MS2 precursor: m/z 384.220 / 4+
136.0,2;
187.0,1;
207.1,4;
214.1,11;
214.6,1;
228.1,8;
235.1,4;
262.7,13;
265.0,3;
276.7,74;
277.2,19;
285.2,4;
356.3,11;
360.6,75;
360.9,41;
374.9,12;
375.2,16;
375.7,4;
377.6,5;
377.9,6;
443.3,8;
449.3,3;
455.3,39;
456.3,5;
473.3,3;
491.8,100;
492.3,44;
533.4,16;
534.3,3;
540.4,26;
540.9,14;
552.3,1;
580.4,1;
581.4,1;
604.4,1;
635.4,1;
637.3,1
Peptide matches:
1. GRGALPPAKPTGQQR, 0.99
Theoretical neutral mass: 1532.8536 Da
Explained intensity: 55%
Bonds covered: 6 of 14
From protein: Carboxysome shell protein (BAE27_10680, A0A1E7YL28)
Residues: 168-182
Protein's organism: Acidithiobacillus caldus
Precursor neutral mass: 1532.851 Da
Order not fixed by the main ion series: G1-R2, G3-L5, K9-P10, T11-R15
Ions assigned: 443.3 [y8++] | 491.8 [y9++] | 540.4 [y10++] | 214.1 [b2] | 455.3 [b5] | 228.1 [b5++] | 276.7 [b6++] | 360.9 [b8++] | 473.3 [b10++] | 285.2 [y2-H2O] | 456.3 [b5 iso1]

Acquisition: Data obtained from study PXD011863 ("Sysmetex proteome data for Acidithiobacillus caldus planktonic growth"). Sample organism: Acidithiobacillus caldus. Sample conditions: material: planktonic cells. Digestion enzyme: trypsin. Tandem mass spectra were obtained on LTQ Orbitrap Elite. Fragment m/z values are accurate only to about 0.5.